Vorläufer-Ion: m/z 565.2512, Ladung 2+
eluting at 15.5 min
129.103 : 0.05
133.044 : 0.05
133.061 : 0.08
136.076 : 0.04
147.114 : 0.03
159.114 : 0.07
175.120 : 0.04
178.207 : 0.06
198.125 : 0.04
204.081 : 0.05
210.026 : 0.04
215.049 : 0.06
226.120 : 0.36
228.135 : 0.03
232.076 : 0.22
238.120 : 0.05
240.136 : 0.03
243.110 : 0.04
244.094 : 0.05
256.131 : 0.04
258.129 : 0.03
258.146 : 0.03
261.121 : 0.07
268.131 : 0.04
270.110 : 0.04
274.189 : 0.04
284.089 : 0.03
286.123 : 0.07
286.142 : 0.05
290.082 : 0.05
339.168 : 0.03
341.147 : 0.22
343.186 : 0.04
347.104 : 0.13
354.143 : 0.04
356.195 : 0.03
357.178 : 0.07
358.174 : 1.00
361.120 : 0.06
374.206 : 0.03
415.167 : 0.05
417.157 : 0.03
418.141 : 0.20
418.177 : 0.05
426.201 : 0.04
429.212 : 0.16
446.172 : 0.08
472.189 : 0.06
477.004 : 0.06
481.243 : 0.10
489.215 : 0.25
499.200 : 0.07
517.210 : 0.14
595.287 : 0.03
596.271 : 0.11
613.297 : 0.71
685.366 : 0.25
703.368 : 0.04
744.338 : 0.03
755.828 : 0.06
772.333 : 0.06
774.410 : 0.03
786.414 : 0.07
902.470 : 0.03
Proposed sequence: AC(cam)EGVPSAPQN 0.99
Modifications: carbamidomethylation on C2
Calculated mass: 1128.4870 Da
Precursor error: +0.8 ppm
Cleavages seen: 8 of 10
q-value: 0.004
Source protein: Histone-lysine N-methyltransferase SETD5 (SETD5, Q9C0A6)
Organism: Homo sapiens
Observed mass: 1128.488 Da
Termini: one end was not made by the enzyme
Order not shown by the fragments: A1-C2, P6-S7
Fragment annotation: Imm-C(cam) = 133.044, y1 = 133.061, internal PQ-CO = 198.125, a2 = 204.081, internal PQ = 226.120, b2 = 232.076, internal PSA-H2O = 238.120, y2-H2O = 243.110, y2-NH3 = 244.094, internal PSA = 256.131, y2 = 261.121, internal EGV-H2O = 268.131, internal EGV = 286.142, internal C(cam)E = 290.082, y3-NH3 = 341.147, internal C(cam)EG = 347.104, y3 = 358.174, b3 = 361.120, b4 = 418.141, y4 = 429.212, internal C(cam)EGV = 446.172, internal PSAPQ = 481.243, a5 = 489.215, b5-H2O = 499.200, b5 = 517.210, y6-H2O = 595.287, y6-NH3 = 596.271, y6 = 613.297, a8 = 744.338, b8 = 772.333

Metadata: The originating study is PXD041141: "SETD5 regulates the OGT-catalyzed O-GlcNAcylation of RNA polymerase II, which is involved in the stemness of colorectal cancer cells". This sample is of Homo sapiens origin. The sample: material: cells; genotype: overexpression of Flag-tagged SETD5 and OGT; treatment: Thiamet-G (OGA inhibitor); extract: anti-FLAG immunoprecipitation, SETD5 gel band in-gel tryptic digest. Proteins were digested with trypsin. The spectra come from Orbitrap Fusion Lumos, and fragmentation was by HCD.